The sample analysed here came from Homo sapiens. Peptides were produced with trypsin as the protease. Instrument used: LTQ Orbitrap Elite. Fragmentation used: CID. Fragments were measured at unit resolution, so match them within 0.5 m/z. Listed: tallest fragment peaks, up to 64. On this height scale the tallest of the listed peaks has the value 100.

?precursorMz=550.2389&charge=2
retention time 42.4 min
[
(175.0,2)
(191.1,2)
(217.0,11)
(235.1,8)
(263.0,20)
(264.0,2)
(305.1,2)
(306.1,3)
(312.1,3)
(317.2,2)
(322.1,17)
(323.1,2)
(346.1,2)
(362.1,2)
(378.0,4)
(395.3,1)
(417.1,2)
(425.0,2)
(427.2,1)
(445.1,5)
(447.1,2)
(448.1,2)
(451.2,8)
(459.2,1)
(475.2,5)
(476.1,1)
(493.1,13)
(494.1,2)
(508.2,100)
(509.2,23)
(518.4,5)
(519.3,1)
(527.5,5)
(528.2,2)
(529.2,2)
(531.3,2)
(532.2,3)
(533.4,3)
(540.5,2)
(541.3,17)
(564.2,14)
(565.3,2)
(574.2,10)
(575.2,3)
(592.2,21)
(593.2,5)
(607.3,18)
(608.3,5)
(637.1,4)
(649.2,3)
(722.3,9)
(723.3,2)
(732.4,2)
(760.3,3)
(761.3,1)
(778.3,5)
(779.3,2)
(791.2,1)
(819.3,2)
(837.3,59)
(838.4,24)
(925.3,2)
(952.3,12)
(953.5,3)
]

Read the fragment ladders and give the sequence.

Precursor: m/z 550.2389; charge: 2+; neutral mass: 1098.463 Da.

y ladder (C-terminus first), start = water + proton (19.018):
y1 175.0: +156.0 = R
y2 322.1: +147.1 = F
y3 451.2: +129.1 = E
y4 508.2: +57.0 = G
y5 607.3: +99.1 = V
y6 722.3: +115.0 = D
y7 837.3: +115.0 = perhaps D
y8 952.3: +115.0 = D
Beyond the last y ion, up to the whole peptide (MH+): 147.2 = F

For the b series, read from the N-terminus and start from a proton (1.007):
b2 263.0: +262.0 = possibly D + F, or D + M(+15.99), or M + M, or V + Y
b3 378.0: +115.0 = perhaps D
b4 493.1: +115.1 = D
b5 592.2: +99.1 = V
b6 649.2: +57.0 = G
b7 778.3: +129.1 = E
b8 925.3: +147.0 = F
Gap between the last b ion and the whole peptide (MH+, less water): 156.2 = R

Combined: FD[115.0 Da]DVGEFR. These steps give only the mass of each gap.

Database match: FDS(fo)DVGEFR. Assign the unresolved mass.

The gap of 115.0 is S(fo), calculated 115.027.
The peptide's calculated mass is 1098.462 Da.

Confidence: 90%
Fragment ions:
- y1 +R, 175.0
- y2 +F, 322.1
- y3 +E, 451.2
- y4 +G, 508.2
- y5 +V, 607.3
- y6 +D, 722.3
- y7 +S(fo), 837.3
- y8 +D, 952.3
- b2 +FD, 263.0
- b3 +S(fo), 378.0
- b4 +D, 493.1
- b5 +V, 592.2
- b6 +G, 649.2
- b7 +E, 778.3
- b8 +F, 925.3
- b4-H2O, 475.2
- b5-H2O, 574.2
- b7-H2O, 760.3
- a2, 235.1
- a5, 564.2
- p-H2O(2+), 541.3
- b4-H2O isotope, 476.1
- b4 isotope, 494.1
- y4 isotope, 509.2
- b5-H2O isotope, 575.2
- b5 isotope, 593.2
- y5 isotope, 608.3
- y6 isotope, 723.3
- b7-H2O isotope, 761.3
- b7 isotope, 779.3
- y7 isotope, 838.4
- y8 isotope, 953.5